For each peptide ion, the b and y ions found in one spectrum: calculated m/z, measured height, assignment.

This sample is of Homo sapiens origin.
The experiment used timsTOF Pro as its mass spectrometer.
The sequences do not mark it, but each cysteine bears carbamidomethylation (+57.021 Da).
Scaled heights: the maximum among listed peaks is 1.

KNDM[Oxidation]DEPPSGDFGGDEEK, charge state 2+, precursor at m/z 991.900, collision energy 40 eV
pk 243.145 0.687 <b2> / pk 405.198 0.783 <y3> / pk 620.234 0.566 <b5> / pk 634.268 0.759 <y6> / pk 749.277 0.711 <b6> / pk 781.336 0.313 <y7>
pk 953.385 1.000 <y9> / pk 1030.415 0.120 <b9> / pk 1202.463 0.337 <b11>

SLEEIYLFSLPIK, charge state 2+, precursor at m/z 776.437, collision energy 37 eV
pk 201.123 0.271 <b2> / pk 260.197 0.197 <y2> / pk 330.166 0.524 <b3> / pk 357.250 0.647 <y3> / pk 459.209 0.947 <b4> / pk 470.334 0.344 <y4>
pk 557.366 0.771 <y5> / pk 572.293 0.549 <b5> / pk 704.434 0.942 <y6> / pk 735.356 0.377 <b6> / pk 817.518 0.824 <y7> / pk 848.440 0.205 <b7>
pk 980.582 1.000 <y8> / pk 995.508 0.229 <b8> / pk 1082.540 0.168 <b9> / pk 1093.666 0.320 <y9> / pk 1195.625 0.188 <b10> / pk 1222.708 0.193 <y10>
pk 1351.751 0.332 <y11>

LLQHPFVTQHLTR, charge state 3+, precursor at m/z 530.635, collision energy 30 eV
pk 227.175 0.344 <b2> / pk 263.658 0.455 <y4++> / pk 276.167 0.138 <y2> / pk 355.234 0.344 <b3> / pk 378.212 0.360 <y6++> / pk 389.251 0.571 <y3>
pk 418.245 0.614 <b7++> / pk 427.746 0.460 <y7++> / pk 492.293 0.312 <b4> / pk 501.280 0.629 <y8++> / pk 526.310 0.778 <y4> / pk 549.806 1.000 <y9++>
pk 589.346 0.169 <b5> / pk 601.327 0.138 <b10++> / pk 618.336 0.492 <y10++> / pk 654.368 0.392 <y5> / pk 682.365 0.418 <y11++> / pk 736.414 0.317 <b6>
pk 755.416 0.582 <y6> / pk 835.482 0.063 <b7> / pk 854.484 0.762 <y7> / pk 936.530 0.212 <b8> / pk 1001.553 0.206 <y8> / pk 1064.589 0.201 <b9>
pk 1098.605 0.339 <y9> / pk 1235.664 0.249 <y10>

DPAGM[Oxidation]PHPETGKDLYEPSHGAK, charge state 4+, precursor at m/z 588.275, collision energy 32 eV
pk 213.087 0.460 <b2> / pk 275.171 0.375 <y3> / pk 284.124 0.268 <b3> / pk 363.182 0.324 <y7++> / pk 412.230 0.314 <y4> / pk 488.181 0.211 <b5>
pk 499.262 0.352 <y5> / pk 501.256 0.188 <y9++> / pk 558.770 0.305 <y10++> / pk 596.315 1.000 <y6> / pk 675.293 0.268 <b13++> / pk 701.852 0.188 <y13++>
pk 725.358 0.174 <y7> / pk 731.835 0.056 <b14++> / pk 766.373 0.136 <y14++> / pk 814.899 0.197 <y15++> / pk 888.421 0.371 <y8> / pk 1001.505 0.362 <y9>
pk 1033.984 0.249 <y19++> / pk 1049.436 0.131 <b10> / pk 1069.502 0.268 <y20++>